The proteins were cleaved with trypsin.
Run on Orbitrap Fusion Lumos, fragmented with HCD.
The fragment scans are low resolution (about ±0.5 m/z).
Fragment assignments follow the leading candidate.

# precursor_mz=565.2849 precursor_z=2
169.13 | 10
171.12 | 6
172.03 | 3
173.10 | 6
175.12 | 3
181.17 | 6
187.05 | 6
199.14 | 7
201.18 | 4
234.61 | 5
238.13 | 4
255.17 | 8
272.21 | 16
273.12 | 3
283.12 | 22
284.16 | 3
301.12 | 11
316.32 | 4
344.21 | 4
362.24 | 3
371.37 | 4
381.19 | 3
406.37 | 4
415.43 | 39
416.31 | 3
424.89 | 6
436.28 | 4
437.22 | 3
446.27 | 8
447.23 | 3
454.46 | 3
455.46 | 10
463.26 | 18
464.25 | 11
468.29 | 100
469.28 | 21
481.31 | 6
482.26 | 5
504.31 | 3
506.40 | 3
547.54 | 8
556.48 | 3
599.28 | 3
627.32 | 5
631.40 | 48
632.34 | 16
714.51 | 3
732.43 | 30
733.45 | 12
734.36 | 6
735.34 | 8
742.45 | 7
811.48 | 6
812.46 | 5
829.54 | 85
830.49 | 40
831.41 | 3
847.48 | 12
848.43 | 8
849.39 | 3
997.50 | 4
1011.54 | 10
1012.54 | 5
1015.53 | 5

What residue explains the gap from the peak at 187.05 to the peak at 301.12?
A difference of 114.07 is observed; it matches asparagine (N), residue mass 114.04.

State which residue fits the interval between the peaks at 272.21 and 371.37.
The interval measures 99.16 and matches valine (V), residue mass 99.07.

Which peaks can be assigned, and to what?
mz,ion
468.29,y4
829.54,y7
631.40,y5
830.49,y7 isotope
415.43,y7^2
732.43,y6
283.12,b3-H2O
469.28,y4 isotope
463.26,y8-H2O^2
272.21,y2
632.34,y5 isotope
733.45,y6 isotope
301.12,b3
169.13,b2-H2O
255.17,y2-NH3
187.05,b2
811.48,y7-H2O
481.31,b5-H2O
371.37,y3
316.32,y5^2
175.12,y1
381.19,b4-NH3
714.51,y6-H2O

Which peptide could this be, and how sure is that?
EGNPTYPVPR
Conf.: 0.99
Alternatives: none close

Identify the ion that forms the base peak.
m/z 468.29 is labelled y4, which refers to the last 4 residues (PVPR), charge 1+.